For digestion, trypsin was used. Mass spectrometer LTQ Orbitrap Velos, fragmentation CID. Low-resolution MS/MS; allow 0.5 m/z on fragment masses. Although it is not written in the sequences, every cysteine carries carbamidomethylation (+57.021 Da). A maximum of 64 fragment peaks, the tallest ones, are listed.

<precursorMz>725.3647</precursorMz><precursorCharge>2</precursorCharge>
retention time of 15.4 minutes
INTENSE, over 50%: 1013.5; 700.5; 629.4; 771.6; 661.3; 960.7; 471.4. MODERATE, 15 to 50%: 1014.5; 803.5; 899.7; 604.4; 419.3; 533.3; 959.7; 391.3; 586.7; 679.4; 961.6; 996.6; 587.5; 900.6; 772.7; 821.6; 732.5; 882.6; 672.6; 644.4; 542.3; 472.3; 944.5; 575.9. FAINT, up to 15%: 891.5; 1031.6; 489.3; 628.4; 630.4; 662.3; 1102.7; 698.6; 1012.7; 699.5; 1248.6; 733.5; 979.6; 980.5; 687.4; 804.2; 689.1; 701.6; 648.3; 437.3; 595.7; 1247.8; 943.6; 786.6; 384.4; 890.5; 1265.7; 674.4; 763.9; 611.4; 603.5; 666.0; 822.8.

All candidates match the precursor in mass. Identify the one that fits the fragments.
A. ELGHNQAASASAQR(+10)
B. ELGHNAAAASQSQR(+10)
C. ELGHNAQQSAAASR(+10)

(A)
b and y ions that find a matching peak: 17 for A, 8 for B and 8 for C.

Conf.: 99%
Fragment annotation: {"y3": 384.4, "y4": 471.4, "y5": 542.3, "y6": 629.4, "y7": 700.5, "y8": 771.6, "y9": 899.7, "y10": 1013.5, "y11 2+": 575.9, "y12 2+": 604.4, "b4": 437.3, "b6": 679.4, "b8": 821.6, "b10": 979.6, "b13": 1265.7, "y6-H2O": 611.4, "y10-NH3": 996.6, "b4-H2O": 419.3, "b5-H2O": 533.3, "b8-H2O": 803.5, "b9-H2O": 890.5, "b9-NH3": 891.5, "b13-NH3": 1248.6, "b6-H2O or y13 2+": 661.3, "y4 iso1": 472.3, "y6 iso1": 630.4, "y7 iso1": 701.6, "y8 iso1": 772.7, "y9 iso1": 900.6, "y10 iso1": 1014.5}